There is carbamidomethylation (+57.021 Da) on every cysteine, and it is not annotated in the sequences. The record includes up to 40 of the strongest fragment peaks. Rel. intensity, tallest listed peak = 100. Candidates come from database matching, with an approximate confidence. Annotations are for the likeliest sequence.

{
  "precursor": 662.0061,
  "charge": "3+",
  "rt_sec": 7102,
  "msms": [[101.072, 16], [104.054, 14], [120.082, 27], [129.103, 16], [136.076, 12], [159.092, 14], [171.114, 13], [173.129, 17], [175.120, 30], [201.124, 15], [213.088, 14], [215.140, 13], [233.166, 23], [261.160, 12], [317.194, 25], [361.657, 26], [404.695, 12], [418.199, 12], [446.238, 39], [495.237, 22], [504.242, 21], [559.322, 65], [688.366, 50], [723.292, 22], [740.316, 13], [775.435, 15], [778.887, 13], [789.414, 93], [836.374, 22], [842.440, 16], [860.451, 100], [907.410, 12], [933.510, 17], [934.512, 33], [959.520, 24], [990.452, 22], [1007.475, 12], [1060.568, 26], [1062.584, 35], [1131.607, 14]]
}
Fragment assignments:
- 175.120: y1
- 317.194: y3
- 446.238: y4
- 559.322: y5
- 688.366: y6
- 789.414: y7
- 860.451: y8
- 959.520: y9
- 1060.568: y10
- 1131.607: y11
- 740.316: b6
- 842.440: y8-H2O
- 723.292: b6-NH3
- 361.657: b6-H2O++
- 836.374: b7-NH3
- 418.199: b7-H2O++
- 907.410: b8-NH3
- 1007.475: b9-H2O
- 504.242: b9-H2O++
- 101.072: a1
- 171.114: int(VA)
- 173.129: int(TV-CO)
- 201.124: int(TV)
- 104.054: Imm-M
Candidates:
  QSMQHQIATVATEIEAAR (prob. 99%)
Modified residues: none; Molecular formula: C82H138N26O29S; Monoisotopic mass: 1982.9844 Da; Share of listed intensity explained: 70%; Bonds covered: 11 of 17; Order not fixed by the main ion series: Q1-Q6

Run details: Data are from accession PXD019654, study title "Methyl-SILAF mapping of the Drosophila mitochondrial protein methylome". Material from Drosophila melanogaster was analysed. The proteins had been digested by trypsin. Fragmentation = HCD.